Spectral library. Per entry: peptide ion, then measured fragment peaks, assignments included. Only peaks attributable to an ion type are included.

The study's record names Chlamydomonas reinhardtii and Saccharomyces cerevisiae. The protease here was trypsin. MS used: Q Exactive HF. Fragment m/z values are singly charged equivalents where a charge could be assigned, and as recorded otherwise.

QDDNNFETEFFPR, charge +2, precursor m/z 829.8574
120.081[30] [F immonium]
175.119[39] [y(1)]
226.082[11] [b(2)-H2O]
244.094[13] [b(2)]
255.146[18] [y(2)-NH3]
272.172[66] [y(2)]
341.111[13] [b(3)-H2O]
419.240[31] [y(3)]
455.152[11] [b(4)-H2O]
566.310[49] [y(4)]
570.176[25] [b(5)-NH3]
695.349[24] [y(5)]
717.250[26] [b(6)-NH3]
796.399[87] [y(6)]
907.431[14] [y(7)-H2O]
925.442[100] [y(7)]
1072.508[72] [y(8)]
1186.547[21] [y(9)]
1300.596[17] [y(10)]
1415.621[20] [y(11)]
P(correct): 0.99

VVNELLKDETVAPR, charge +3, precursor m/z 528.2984
171.149[100] [a(2)]
175.119[42] [y(1)]
199.145[28] [b(2)]
272.172[19] [y(2)]
343.208[26] [y(3)]
357.175[39] [int NEL]
442.281[16] [y(4)]
543.332[22] [y(5)]
672.365[25] [y(6)]
787.396[76] [y(7)]
915.489[88] [y(8)]
1028.580[24] [y(9)]
1141.666[19] [y(10)]
1384.742[56] [y(12)]
1483.814[21] [y(13)]
P(correct): 0.99